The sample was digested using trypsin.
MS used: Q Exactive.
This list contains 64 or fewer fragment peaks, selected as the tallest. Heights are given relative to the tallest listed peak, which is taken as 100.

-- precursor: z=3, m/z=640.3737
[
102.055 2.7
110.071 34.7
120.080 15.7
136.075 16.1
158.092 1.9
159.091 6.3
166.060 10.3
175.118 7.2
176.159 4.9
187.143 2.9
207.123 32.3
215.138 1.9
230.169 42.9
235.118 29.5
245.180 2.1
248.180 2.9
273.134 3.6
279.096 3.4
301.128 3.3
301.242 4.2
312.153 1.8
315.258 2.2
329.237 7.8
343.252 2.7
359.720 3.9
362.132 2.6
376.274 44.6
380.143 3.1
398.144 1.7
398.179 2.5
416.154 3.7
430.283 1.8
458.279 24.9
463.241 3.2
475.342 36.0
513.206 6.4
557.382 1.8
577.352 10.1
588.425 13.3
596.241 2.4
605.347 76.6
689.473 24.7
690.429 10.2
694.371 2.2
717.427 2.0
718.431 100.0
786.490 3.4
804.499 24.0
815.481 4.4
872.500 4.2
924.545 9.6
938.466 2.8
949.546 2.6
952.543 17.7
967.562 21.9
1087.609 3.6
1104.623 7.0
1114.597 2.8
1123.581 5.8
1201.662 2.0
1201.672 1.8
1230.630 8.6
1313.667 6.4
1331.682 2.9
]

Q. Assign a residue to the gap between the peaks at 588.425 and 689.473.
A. That is a gap of 101.048, so it matches threonine (T) (residue mass 101.048).

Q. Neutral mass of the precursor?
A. Result 1918.099 Da; calc: (m/z − 1.00728) × 3.

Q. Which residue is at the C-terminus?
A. Lysine, written K.

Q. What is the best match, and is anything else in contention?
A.
- [+229.1629]-VEFIPHYDTLVK[+229.1629] | very high, 99%

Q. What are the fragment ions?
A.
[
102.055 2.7 imm E
110.071 34.7 imm H
120.080 15.7 imm F
136.075 16.1 imm Y
158.092 1.9 unknown
159.091 6.3 unknown
166.060 10.3 unknown
175.118 7.2 unknown
176.159 4.9 unknown
187.143 2.9 internal-TL-CO
207.123 32.3 internal-PH-CO
215.138 1.9 internal-TL
230.169 42.9 cleaved tag
235.118 29.5 internal-PH
245.180 2.1 unknown
248.180 2.9 unknown
273.134 3.6 internal-HY-CO
279.096 3.4 internal-YD
301.128 3.3 internal-HY
301.242 4.2 a1
312.153 1.8 unknown
315.258 2.2 unknown
329.237 7.8 b1
343.252 2.7 unknown
359.720 3.9 unknown
362.132 2.6 internal-YDT-H2O
376.274 44.6 y1
380.143 3.1 internal-YDT
398.144 1.7 unknown
398.179 2.5 internal-PHY
416.154 3.7 internal-HYD
430.283 1.8 a2
458.279 24.9 b2
463.241 3.2 unknown
475.342 36.0 y2
513.206 6.4 internal-PHYD
557.382 1.8 unknown
577.352 10.1 a3
588.425 13.3 y3
596.241 2.4 unknown
605.347 76.6 b3
689.473 24.7 y4
690.429 10.2 unknown
694.371 2.2 unknown
717.427 2.0 unknown
718.431 100.0 b4
786.490 3.4 y5-H2O
804.499 24.0 y5
815.481 4.4 b5
872.500 4.2 unknown
924.545 9.6 a6
938.466 2.8 unknown
949.546 2.6 y6-H2O
952.543 17.7 b6
967.562 21.9 y6
1087.609 3.6 unknown
1104.623 7.0 y7
1114.597 2.8 unknown
1123.581 5.8 unknown
1201.662 2.0 unknown
1201.672 1.8 y8
1230.630 8.6 b8
1313.667 6.4 b9-H2O
1331.682 2.9 b9
]

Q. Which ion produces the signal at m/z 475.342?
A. m/z 475.342, ion y2, the last 2 residues (VK), charge 1+.